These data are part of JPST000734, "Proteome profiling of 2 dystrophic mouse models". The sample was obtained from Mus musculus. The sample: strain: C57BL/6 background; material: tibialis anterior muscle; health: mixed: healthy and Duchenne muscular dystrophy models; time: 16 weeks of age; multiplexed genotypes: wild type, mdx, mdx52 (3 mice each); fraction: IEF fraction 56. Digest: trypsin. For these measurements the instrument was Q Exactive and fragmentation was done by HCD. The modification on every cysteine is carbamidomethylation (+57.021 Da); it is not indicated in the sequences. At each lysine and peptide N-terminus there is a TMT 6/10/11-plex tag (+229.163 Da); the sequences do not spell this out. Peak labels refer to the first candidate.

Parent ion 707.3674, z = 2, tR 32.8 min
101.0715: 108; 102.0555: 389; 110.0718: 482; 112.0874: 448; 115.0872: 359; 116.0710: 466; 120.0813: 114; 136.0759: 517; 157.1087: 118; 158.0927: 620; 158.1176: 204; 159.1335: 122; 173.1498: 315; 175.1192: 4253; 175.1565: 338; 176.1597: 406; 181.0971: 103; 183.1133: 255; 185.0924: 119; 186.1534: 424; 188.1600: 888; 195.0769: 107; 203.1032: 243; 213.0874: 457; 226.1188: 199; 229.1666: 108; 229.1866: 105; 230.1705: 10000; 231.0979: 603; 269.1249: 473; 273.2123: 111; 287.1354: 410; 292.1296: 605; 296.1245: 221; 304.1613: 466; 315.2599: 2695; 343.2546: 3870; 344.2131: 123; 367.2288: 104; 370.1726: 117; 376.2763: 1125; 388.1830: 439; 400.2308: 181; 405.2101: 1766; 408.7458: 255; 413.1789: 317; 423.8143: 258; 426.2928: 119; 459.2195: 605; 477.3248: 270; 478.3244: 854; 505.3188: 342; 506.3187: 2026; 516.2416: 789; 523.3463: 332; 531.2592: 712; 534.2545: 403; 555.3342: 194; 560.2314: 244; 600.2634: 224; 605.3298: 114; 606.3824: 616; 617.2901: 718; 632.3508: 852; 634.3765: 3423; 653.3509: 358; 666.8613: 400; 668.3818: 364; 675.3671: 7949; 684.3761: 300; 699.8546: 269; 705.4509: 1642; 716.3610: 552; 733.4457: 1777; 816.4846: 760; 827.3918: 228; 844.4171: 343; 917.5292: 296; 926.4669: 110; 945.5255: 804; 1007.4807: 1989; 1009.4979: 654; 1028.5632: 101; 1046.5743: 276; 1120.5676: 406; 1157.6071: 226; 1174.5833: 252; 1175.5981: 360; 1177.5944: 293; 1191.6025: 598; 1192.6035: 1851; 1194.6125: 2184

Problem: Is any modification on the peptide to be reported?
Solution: Yes. To report: oxidation on M5.

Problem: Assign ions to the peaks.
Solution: 101.07: Imm-Q, 102.06: Imm-E, 112.09: Imm-R-NH3, 136.08: Imm-Y, 157.11: y1-H2O+, 158.09: y1-NH3+, 175.12: y1+, 230.17: whole tag, 287.14: y2-NH3+, 304.16: y2+, 315.26: a1+, 343.25: b1+, 388.18: y3-NH3+, 405.21: y3+, 478.32: a2+, 506.32: b2+, 516.24: y4-H2O+, 534.25: y4+, 606.38: a3+, 617.29: y5-CH4SO+, 634.38: b3+, 675.37: precursor-CH4SO++, 705.45: a4+, 716.36: y6-CH4SO+, 733.45: b4+, 816.48: b5-CH4SO+, 844.42: y7-CH4SO+, 945.53: b6-CH4SO+, 1007.48: y8-CH4SO+, 1046.57: b7-CH4SO+

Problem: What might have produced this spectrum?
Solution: LYQVM[+15.9949]ETER
Certainty: 99%

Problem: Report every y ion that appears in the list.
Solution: y1, y2, y3 and y4.